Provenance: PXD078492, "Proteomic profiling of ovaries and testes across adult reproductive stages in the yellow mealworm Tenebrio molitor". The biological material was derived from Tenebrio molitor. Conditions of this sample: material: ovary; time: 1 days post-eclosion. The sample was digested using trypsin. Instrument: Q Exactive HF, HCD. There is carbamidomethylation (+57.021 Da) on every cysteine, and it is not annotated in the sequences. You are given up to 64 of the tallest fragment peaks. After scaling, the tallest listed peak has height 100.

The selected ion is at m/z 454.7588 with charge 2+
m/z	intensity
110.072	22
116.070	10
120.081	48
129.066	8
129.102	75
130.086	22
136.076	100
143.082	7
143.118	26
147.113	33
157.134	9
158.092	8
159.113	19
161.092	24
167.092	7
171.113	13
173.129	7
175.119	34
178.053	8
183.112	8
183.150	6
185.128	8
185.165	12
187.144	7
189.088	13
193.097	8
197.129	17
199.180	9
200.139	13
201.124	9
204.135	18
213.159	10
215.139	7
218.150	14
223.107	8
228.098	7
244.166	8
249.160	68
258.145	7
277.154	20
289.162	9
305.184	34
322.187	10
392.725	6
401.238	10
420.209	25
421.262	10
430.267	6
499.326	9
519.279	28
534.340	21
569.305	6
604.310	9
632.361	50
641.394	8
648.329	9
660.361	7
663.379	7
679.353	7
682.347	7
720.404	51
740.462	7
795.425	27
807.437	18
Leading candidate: IYIVDTGK - very high, 99%
PTMs: none | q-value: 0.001 | Protein match: Uncharacterized protein (GEV33_010743, A0A8J6L5V1) | Neutral mass: 907.503 Da
Explained peaks: 129.102 = y1-H2O+, 130.086 = y1-NH3+, 136.076 = immonium Y, 147.113 = y1+, 204.135 = y2+, 249.160 = a2+, 277.154 = b2+, 305.184 = y3+, 420.209 = y4+, 519.279 = y5+, 632.361 = y6+, 795.425 = y7+